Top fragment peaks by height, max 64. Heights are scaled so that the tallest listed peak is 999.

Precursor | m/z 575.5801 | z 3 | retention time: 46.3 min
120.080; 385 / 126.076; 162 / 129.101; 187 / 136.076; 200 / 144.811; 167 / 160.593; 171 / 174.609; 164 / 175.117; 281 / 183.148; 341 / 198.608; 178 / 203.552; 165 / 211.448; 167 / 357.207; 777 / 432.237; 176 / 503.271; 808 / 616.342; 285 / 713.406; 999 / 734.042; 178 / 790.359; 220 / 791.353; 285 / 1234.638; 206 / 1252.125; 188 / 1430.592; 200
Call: SC[+57.0215]GFGC[+57.0215]NGGDPLAAWR (confidence 0.90)
Modified residues: carbamidomethylation on C2 and carbamidomethylation on C6
Theoretical neutral mass: 1723.7195 Da
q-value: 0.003
From protein: Cathepsin B-like cysteine proteinase 6 (cpr-6, P43510)
Position in protein: 169-184
Fragment ions: 120.080 (imm(F)); 175.117 (y1); 357.207 (y6 2+); 432.237 (y3); 503.271 (y4); 713.406 (y6)

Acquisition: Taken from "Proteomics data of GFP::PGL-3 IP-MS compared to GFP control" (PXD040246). In terms of species, the sample is from Caenorhabditis elegans. Experimental condition: material: embryos; treatment: heat stress (26 °C); extract: GFP-Trap immunoprecipitation. The protease used was trypsin. Note that the data were acquired on Orbitrap Exploris 480 with HCD fragmentation.